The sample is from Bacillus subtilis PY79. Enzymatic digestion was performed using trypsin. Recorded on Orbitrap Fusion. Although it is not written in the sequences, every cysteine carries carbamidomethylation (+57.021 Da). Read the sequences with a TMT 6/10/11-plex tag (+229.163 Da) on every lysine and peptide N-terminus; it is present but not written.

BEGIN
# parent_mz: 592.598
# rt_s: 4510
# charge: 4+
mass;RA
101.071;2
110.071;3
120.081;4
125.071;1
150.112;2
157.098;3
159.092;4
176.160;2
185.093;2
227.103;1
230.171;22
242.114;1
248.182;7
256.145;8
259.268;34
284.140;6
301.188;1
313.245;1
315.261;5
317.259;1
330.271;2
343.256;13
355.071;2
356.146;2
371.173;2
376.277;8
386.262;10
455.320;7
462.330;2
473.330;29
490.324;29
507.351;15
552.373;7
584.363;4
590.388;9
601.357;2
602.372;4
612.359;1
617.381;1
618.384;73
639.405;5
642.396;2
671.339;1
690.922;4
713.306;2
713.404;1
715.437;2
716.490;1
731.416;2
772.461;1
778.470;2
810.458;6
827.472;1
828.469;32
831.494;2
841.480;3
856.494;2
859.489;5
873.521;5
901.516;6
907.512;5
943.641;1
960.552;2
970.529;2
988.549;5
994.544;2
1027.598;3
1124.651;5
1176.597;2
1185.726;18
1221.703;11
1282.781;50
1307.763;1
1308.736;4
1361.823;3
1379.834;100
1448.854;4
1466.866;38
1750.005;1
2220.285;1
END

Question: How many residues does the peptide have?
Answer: Peptide length = 14 residues.

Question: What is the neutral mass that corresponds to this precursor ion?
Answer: In daltons, 2366.363, from (m/z − 1.00728) × 4.

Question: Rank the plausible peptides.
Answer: LFQPWSPPKPEEPK [0.99]

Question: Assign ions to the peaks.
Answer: y8 1379.834; b3 618.384; y7 1282.781; y9 1466.866; y5 828.469; b2 490.324; y2 473.330; cleaved tag 230.171; y6 1185.726; b1 343.256; a3 590.388; y1 376.277; int PW-CO 256.145; int PPK 552.373; y2-H2O 455.320; b5 901.516; y5-H2O 810.458; int PW 284.140; a5 873.521; b6 988.549; a1 315.261; int PPKPEE 907.512; int SPPK 639.405; Imm-F 120.081; y9-H2O 1448.854; y3 602.372; y3-H2O 584.363; Imm-W 159.092; y8-H2O 1361.823; int SP-CO 157.098; a2 462.330; int PPKPE 778.470; b4 715.437; y4 731.416; a6 960.552; b3-NH3 601.357; Imm-Q 101.071; b6-H2O 970.529; int PWS 371.173; int PEE 356.146; int SP 185.093; int PE 227.103; y11 1750.005; y4-H2O 713.404

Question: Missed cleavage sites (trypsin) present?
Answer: No, none.